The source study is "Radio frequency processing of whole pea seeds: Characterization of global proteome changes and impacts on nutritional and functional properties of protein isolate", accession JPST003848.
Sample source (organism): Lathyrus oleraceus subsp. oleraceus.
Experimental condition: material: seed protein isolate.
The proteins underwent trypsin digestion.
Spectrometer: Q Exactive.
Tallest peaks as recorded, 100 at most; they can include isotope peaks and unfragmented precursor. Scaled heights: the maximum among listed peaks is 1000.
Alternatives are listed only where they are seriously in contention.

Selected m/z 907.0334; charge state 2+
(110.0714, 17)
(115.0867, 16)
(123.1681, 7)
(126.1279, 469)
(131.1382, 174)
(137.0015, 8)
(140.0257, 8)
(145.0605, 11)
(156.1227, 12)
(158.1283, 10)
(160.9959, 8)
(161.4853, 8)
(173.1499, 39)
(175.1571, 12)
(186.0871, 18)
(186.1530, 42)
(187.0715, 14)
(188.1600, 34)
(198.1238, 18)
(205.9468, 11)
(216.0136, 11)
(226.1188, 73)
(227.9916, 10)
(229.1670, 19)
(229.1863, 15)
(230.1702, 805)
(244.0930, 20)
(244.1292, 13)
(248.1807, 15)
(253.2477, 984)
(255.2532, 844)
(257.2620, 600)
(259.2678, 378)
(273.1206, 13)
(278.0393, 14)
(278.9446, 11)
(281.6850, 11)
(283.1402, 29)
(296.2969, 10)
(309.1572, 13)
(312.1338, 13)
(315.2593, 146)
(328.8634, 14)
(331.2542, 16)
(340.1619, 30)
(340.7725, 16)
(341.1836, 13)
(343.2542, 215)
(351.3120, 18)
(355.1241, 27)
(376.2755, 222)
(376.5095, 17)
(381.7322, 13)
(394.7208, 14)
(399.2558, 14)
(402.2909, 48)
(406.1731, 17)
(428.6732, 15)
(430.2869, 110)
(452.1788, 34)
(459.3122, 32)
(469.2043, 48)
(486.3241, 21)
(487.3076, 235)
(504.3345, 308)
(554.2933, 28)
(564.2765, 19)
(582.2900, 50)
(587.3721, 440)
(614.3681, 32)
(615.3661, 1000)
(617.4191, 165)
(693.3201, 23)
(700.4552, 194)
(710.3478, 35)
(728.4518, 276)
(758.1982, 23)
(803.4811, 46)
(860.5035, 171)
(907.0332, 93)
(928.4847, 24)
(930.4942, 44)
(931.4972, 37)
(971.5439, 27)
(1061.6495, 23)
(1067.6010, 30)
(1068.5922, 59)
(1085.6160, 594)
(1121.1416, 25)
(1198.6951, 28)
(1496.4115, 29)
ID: [TMT6plex]-LSGQIPQGGELQK[TMT6plex]
Chance of being right: 99%
Also possible: n/a
Chemical formula: C74[13C]8H139N19[15N]2O24
Monoisotopic mass: 1812.0511 Da
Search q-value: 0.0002
Precursor neutral mass: 1812.052 Da
Residues the ladder does not order: P6-Q7
Matched peaks: reporter 126.1279, reporter 131.1382, internal SG 145.0605, internal GQ 186.0871, internal GE 187.0715, internal PQ-CO 198.1238, internal PQ 226.1188, intact tag 230.1702, internal GGE 244.0930, internal SGQ 273.1206, internal PQG 283.1402, a1 315.2593, internal PQGG 340.1619, b1 343.2542, y1 376.2755, a2 402.2909, b2 430.2869, a3 459.3122, internal PQGGE 469.2043, y2-H2O 486.3241, b3 487.3076, y2 504.3345, internal PQGGEL 582.2900, a4 587.3721, b4 615.3661, y3 617.4191, a5 700.4552, b5 728.4518, y5 803.4811, y6 860.5035, prec^2 907.0332, y7-NH3 971.5439, b9 1067.6010, y8-NH3 1068.5922, y8 1085.6160, y9 1198.6951